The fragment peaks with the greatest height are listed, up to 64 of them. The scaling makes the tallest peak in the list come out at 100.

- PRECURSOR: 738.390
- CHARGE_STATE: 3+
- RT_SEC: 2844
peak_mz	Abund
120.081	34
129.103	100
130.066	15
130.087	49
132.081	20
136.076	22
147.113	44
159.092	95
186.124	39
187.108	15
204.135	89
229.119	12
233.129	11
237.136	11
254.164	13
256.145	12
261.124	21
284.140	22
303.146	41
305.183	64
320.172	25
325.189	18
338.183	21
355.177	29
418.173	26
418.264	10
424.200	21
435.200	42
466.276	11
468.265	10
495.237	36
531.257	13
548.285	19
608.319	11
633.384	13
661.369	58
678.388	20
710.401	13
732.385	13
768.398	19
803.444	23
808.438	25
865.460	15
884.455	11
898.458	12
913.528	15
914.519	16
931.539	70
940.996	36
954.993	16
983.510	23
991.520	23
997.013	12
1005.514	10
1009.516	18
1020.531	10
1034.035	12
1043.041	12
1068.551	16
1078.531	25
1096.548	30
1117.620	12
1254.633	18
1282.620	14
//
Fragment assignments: y1 +K (147.113); y2 +G (204.135); y3 +T (305.183); y4 +L (418.264); y6 +PY (678.388); y8 +PR (931.539); y8 2+ (466.276); y9 +W (1117.620); b2 +YR (320.172); b3 +D (435.200); b4 +L (548.285); b5 +L (661.369); b6 +F (808.438); b7 +G (865.460); b9 +SG (1009.516); b10 +S (1096.548); b11 +W (1282.620); b13 2+ +PR (768.398); b15 2+ +PY (898.458); b16 2+ +L (954.993); b17 2+ +T (1005.514); b18 2+ +G (1034.035); y1-H2O (129.103); y1-NH3 (130.087); y2-H2O (186.124); y2-NH3 (187.108); y8-H2O (913.528); y8-NH3 (914.519); b2-NH3 (303.146); b3-NH3 (418.173); b4-NH3 (531.257); b10-H2O (1078.531); b17-NH3 2+ (997.013); a10 (1068.551); a11 (1254.633); prec-H2O 3+ (732.385); internal-DL (229.119); internal-PY-CO (233.129); internal-PR (254.164); internal-WP-CO (256.145); internal-PY (261.124); internal-WP (284.140); imm. F (120.081); imm. Y (136.076); imm. W (159.092)
Proposed peptide: YRDLLFGSGSWPRPYLTGK, probability 0.99
Formula: C104H153N27O27
Monoisotopic mass: 2212.1429 Da
Intensity explained: 78%
Taxon: Homo sapiens
Observed mass: 2212.148 Da
Residues whose order the peaks leave open: Y1-R2, S8-G9, P12-R13, P14-Y15

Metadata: organism=Homo sapiens. Proteins were subjected to digestion with trypsin. The technique used to fragment the peptides was HCD.